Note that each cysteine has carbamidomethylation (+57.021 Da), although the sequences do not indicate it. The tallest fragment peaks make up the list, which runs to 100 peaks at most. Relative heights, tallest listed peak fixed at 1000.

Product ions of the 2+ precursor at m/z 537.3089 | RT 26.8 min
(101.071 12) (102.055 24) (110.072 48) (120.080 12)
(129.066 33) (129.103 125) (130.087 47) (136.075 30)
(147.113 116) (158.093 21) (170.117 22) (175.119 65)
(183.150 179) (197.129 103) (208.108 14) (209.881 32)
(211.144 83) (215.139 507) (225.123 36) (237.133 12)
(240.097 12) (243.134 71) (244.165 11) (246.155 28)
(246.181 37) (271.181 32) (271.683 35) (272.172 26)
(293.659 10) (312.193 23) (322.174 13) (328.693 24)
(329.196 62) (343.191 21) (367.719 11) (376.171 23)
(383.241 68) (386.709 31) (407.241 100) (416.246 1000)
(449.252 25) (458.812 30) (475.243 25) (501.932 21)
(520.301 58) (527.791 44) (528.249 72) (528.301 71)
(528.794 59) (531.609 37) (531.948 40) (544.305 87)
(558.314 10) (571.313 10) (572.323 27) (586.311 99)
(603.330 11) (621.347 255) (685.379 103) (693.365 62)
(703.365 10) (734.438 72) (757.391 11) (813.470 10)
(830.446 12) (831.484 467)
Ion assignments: y1 at 147.113; y2 at 246.181; y3 at 383.241; y4 at 520.301; y5 at 621.347; y6 at 734.438; y6^2+ at 367.719; y7 at 831.484; y7^2+ at 416.246; b2 at 243.134; y1-18 at 129.103; y1-17 at 130.087; y7-18 at 813.470; y7-18^2+ at 407.241; b2-18 at 225.123; b3-18 at 322.174; a1 at 102.055; a2 at 215.139; a3 at 312.193; precursor-18^2+ at 528.301; precursor-17^2+ at 528.794; IP-28 internal at 183.150; IP internal at 211.144; HV internal at 237.133; THH internal at 376.171; PITH internal at 449.252; THHV internal at 475.243; PITHH internal at 586.311; PITHHV internal at 685.379; immonium H at 110.072
Best match: EIPITHHVK
Conf.: 99%
Formula: C49H80N14O13
Theoretical neutral mass: 1072.6029 Da
Precursor mass error: +0.3 ppm
Intensity explained: 77%
Protein match: Ribosomal protein S6 kinase alpha-6 (RPS6KA6, Q9UK32)
Organism: Homo sapiens
Measured neutral mass: 1072.603 Da
Residues whose order the peaks leave open: E1-I2

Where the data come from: The sample analysed here came from Homo sapiens. The sample: material: cultured breast cancer cells. For digestion, trypsin was used. Fragmentation method: HCD.